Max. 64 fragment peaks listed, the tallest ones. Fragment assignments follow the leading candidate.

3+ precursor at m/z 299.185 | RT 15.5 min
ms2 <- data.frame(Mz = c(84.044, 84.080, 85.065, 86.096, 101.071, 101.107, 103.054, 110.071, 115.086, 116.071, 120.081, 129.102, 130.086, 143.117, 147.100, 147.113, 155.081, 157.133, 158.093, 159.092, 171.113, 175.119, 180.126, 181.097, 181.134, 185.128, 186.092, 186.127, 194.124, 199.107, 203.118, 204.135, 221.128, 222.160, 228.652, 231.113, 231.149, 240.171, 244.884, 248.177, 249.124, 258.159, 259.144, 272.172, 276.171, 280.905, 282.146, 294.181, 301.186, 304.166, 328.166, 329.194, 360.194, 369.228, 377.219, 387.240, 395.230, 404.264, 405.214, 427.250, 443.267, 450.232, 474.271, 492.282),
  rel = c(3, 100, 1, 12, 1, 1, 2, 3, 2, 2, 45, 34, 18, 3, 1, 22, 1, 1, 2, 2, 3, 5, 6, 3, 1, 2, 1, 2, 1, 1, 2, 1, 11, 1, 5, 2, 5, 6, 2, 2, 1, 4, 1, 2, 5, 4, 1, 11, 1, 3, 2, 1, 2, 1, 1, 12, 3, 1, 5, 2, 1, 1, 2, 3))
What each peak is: 147.11 y1 | 294.18 y2 | 395.23 y3 | 492.28 y4 | 129.10 b2^2+ | 404.26 b3 | 130.09 y1-NH3 | 276.17 y2-H2O | 377.22 y3-H2O | 474.27 y4-H2O | 240.17 b2-NH3 | 387.24 b3-NH3 | 194.12 b3-NH3^2+ | 101.11 a1 | 171.11 int PT-CO | 181.10 int PT-H2O | 199.11 int PT | 221.13 int TF-CO | 231.11 int TF-H2O | 249.12 int TF | 84.08 immonium K-NH3 | 120.08 immonium F
ID: KKFPTFK - high, 99%
Molecular formula: C45H70N10O9
Explained intensity: 74%
Cleavages seen: 5 of 6
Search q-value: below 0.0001

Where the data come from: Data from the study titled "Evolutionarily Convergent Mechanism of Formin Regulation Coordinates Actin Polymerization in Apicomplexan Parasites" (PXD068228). Source species: Toxoplasma gondii ME49. Experimental condition: strain: ME49; extract: in-gel tryptic digest. Proteins were proteolysed with trypsin. MS instrument: Orbitrap Eclipse.